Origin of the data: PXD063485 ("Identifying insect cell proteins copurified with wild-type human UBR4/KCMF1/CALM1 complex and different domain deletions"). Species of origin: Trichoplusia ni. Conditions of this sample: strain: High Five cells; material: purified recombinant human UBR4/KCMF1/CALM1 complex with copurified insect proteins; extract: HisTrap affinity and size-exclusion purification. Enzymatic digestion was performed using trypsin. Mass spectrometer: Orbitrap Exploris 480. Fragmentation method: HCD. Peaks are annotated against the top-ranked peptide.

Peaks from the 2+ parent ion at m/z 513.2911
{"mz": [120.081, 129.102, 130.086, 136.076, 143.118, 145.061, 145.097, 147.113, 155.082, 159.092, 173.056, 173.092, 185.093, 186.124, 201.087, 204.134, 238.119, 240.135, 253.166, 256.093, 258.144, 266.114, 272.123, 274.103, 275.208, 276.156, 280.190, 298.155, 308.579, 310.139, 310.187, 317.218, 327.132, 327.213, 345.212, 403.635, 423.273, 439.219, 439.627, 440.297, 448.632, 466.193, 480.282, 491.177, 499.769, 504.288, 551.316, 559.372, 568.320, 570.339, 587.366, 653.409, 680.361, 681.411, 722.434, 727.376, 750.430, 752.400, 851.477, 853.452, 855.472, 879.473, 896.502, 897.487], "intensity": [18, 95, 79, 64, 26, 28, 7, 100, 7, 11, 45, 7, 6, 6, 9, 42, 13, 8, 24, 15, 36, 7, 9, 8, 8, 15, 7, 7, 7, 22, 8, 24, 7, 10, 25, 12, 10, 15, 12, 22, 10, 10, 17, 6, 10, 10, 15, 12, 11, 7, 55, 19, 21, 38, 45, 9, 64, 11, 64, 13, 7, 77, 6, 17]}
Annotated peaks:
  120.081 immonium F
  129.102 y1-18
  130.086 y1-17
  136.076 immonium Y
  143.118 a1
  147.113 y1
  258.144 y2-18
  276.156 y2
  310.187 b2-17
  327.213 b2
  423.273 b3-17
  439.219 y3
  440.297 b3
  504.288 p-18^2
  559.372 a4
  570.339 b4-17
  587.366 b4
  722.434 a5
  750.430 b5
  851.477 a6
  855.472 y6
  879.473 b6
Hits: {"(+57.02)-LRIFYEK": 0.90}
Modified residues: carbamidomethylation on the N-terminus
Elemental formula: C49H76N12O12
Theoretical neutral mass: 1024.5706 Da
Share of listed intensity explained: 58%
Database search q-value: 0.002